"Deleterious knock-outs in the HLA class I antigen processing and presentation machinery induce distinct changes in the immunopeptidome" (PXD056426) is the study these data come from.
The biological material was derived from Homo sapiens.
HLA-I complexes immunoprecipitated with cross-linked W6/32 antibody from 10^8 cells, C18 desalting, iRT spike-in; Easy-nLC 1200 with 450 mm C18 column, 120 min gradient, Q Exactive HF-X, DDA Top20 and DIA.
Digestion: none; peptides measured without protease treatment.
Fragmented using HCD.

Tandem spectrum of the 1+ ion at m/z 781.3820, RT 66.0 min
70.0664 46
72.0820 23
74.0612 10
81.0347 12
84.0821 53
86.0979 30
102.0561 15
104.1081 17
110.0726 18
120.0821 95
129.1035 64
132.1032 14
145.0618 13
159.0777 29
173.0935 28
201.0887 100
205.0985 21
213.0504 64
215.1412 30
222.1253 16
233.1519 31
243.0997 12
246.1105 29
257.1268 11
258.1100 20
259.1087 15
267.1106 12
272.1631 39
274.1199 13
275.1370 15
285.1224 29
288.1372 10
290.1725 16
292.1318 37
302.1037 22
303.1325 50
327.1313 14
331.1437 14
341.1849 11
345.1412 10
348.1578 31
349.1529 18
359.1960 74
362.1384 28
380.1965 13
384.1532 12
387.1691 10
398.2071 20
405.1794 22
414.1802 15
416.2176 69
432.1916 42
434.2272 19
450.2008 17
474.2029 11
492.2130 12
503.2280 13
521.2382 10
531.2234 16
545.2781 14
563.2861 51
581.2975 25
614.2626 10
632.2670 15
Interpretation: AEFGSGTL 99%
PTMs: none
Molecular formula: C34H52N8O13
Monoisotopic mass: 780.3654 Da
Share of listed intensity explained: 58%
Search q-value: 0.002
Organism: Homo sapiens
Marked peaks: b2 (201.09); immonium F (120.08); y4-H2O (359.20); y5-H2O (416.22); y6-H2O (563.29); int(GSGT) (303.13); y3-H2O (272.16); int(FGS) (292.13); b3 (348.16); y2 (233.15); immonium L/I (86.10); y2-H2O (215.14); int(GT) (159.08); int(SGT) (246.11); a2 (173.09); y6 (581.30); b4 (405.18); int(FG) (205.10); y5 (434.23); int(FGSG) (349.15); b6-H2O (531.22); y3 (290.17); immonium E (102.06); b7-H2O (632.27); y1 (132.10); int(FGS-H2O) (274.12); int(GS) (145.06); b5 (492.21); b5-H2O (474.20); b4-H2O (387.17); immonium T (74.06)